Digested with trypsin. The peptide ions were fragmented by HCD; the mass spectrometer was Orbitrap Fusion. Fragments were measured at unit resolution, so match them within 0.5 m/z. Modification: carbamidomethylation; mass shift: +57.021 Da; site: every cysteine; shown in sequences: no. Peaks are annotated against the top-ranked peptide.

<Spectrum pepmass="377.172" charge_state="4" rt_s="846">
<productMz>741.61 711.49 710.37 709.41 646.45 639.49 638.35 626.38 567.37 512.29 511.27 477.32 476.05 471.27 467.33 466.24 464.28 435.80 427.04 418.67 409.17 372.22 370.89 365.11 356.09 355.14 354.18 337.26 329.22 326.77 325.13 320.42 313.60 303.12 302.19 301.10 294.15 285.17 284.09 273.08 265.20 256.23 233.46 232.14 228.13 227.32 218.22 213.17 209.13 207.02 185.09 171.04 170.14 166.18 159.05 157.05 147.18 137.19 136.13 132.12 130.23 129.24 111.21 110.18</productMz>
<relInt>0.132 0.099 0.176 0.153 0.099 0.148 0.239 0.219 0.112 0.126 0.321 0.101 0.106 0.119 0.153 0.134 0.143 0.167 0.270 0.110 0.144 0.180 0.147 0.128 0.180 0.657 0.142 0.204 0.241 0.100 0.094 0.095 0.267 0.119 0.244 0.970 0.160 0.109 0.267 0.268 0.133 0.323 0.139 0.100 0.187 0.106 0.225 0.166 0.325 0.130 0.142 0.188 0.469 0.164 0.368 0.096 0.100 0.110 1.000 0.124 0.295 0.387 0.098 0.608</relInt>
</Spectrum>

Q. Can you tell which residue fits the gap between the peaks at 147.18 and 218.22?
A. Subtraction gives 71.04, which matches the residue mass of alanine (A) (71.04).

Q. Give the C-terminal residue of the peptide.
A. Lysine, symbol K.

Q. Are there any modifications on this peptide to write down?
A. No reportable modification.

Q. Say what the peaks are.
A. y1 +K (147.18), y2 +A (218.22), y3 +H (355.14), y5 +GV (511.27), y5(2+) (256.23), y6 +D (626.38), b3 +AYH (372.22), y1-H2O (129.24), y3-H2O (337.26), b3-H2O (354.18), imm. H (110.18), imm. Y (136.13), y3 iso1 (356.09), y5 iso1 (512.29)

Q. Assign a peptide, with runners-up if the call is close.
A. AYHYETDDGVHAK
Match probability: 0.99
Also possible: n/a

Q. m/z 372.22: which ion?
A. The ion b3 gives the peak at m/z 372.22; it corresponds to the first 3 residues (AYH), charge 1+.